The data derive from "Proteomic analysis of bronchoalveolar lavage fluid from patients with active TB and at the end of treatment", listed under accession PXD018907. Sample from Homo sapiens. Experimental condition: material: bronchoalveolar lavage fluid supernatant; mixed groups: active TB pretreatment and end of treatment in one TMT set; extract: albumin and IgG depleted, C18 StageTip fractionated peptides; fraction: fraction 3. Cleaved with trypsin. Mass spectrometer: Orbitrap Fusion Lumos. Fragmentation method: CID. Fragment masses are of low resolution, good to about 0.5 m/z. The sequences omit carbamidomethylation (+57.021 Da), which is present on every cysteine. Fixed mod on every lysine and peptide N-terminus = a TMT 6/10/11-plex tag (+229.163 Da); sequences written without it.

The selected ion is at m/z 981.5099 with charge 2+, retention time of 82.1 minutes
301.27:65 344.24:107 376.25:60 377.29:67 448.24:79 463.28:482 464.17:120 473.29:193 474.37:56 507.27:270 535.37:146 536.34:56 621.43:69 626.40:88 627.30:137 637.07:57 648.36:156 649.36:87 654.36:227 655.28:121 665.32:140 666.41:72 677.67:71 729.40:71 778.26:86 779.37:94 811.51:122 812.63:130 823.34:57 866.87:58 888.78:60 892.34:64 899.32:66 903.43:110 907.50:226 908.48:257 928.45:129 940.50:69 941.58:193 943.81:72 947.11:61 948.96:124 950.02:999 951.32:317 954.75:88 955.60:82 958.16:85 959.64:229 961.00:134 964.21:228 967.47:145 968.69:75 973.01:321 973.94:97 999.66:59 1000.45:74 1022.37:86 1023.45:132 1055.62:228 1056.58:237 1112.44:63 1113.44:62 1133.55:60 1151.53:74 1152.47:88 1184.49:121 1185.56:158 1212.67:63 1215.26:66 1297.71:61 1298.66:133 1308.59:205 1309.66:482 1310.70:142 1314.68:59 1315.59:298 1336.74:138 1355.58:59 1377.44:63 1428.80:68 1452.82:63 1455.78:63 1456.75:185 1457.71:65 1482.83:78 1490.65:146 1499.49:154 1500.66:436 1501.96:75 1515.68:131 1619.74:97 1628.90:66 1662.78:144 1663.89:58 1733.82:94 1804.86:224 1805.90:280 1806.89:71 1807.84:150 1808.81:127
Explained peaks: 301.27: b1+ | 376.25: y1+ | 448.24: b2+ | 463.28: y2+ | 464.17: y2+ 13C | 507.27: a3+ | 535.37: b3+ | 536.34: b3+ 13C | 648.36: b4+ | 649.36: b4+ 13C | 665.32: y4+ | 666.41: y4+ 13C | 811.51: b5+ | 907.50: y6+ | 940.50: b6+ | 1022.37: y7+ | 1055.62: b7+ | 1133.55: y8-H2O+ | 1151.53: y8+ | 1184.49: b8+ | 1297.71: b9+ | 1314.68: y9+
Sequence: AFSLYEDEISDSK
Confidence in the match: very high
PTMs: only the fixed ones
Formula: C82[13C]8H138N16[15N]2O30
Theoretical neutral mass: 1961.0035 Da
Precursor mass error: +0.9 ppm
Share of listed intensity explained: 21%
Bond coverage: 11 of 12
Source protein: Vacuolar protein sorting-associated protein 35 (VPS35, Q96QK1)
Residues: 610-622
Organism: Homo sapiens
Specificity: one end was not made by the enzyme
Order not shown by the fragments: S10-D11